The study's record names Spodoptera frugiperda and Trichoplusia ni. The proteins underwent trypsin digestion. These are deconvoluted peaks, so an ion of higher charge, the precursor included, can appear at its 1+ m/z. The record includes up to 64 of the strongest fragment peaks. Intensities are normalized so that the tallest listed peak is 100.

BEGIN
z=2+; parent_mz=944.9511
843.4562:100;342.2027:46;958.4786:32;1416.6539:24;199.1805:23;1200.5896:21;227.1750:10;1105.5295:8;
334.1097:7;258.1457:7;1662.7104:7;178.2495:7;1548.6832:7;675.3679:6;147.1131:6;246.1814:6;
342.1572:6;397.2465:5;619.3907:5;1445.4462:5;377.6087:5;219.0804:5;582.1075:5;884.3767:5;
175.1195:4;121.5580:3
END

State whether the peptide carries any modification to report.
No modifications to list.

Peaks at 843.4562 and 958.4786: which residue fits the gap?
A residue mass of 115.0269, that of aspartate (D), matches the observed gap of 115.0224.

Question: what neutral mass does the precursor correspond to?
A neutral mass of 1887.888 Da follows from (m/z − 1.00728) × 2.

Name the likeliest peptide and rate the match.
ILDMSENQDPANDTVVK
P(correct): 99%
Other candidates: -

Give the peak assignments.
147.1131 y1, 199.1805 a2, 219.0804 internal MS, 227.1750 b2, 246.1814 y2, 342.2027 b3, 675.3679 y6, 843.4562 y8, 958.4786 y9, 1200.5896 y11, 1416.6539 y13, 1662.7104 y15

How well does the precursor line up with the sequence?
Error in ppm: -0.4 (calculated m/z 944.9515).

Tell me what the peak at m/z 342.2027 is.
At m/z 342.2027: b3, corresponding to the first 3 residues (ILD), charge 1+.